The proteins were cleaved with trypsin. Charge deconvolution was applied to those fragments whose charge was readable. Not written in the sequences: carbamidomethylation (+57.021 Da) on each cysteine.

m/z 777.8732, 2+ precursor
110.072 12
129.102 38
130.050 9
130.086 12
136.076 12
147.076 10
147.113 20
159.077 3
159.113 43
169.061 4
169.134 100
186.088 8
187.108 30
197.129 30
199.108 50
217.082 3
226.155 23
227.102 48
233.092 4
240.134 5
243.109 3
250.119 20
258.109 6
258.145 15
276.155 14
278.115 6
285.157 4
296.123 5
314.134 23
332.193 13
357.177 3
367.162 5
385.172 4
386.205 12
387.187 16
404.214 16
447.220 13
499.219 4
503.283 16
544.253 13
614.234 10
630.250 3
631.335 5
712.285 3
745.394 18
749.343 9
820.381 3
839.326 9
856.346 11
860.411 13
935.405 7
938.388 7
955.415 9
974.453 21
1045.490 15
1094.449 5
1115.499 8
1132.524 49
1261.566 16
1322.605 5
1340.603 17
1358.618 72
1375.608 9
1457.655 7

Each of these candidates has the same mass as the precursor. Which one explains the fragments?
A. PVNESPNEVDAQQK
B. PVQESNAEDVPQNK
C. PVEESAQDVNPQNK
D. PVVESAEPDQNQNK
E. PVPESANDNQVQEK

PVPESANDNQVQEK, option E.

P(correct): 98%
Ion assignments:
y1 147.113
y2 276.155
y3 404.214
y4 503.283
y5 631.335
y7 860.411
y8 974.453
y9 1045.490
y10 1132.524
y11 1261.566
y12 1358.618
b2 197.129
y1-18 129.102
y1-17 130.086
y2-18 258.145
y3-18 386.205
y3-17 387.187
y10-17 1115.499
y12-18 1340.603
a2 169.134
int(SA) 159.077
int(AN) 186.088
int(PE-28) 199.108
int(ES) 217.082
int(PE) 227.102
int(NQ) 243.109
int(QE) 258.109
int(PES-18) 296.123
int(PES) 314.134
int(VQE) 357.177
int(PESA) 385.172
int(PESAN) 499.219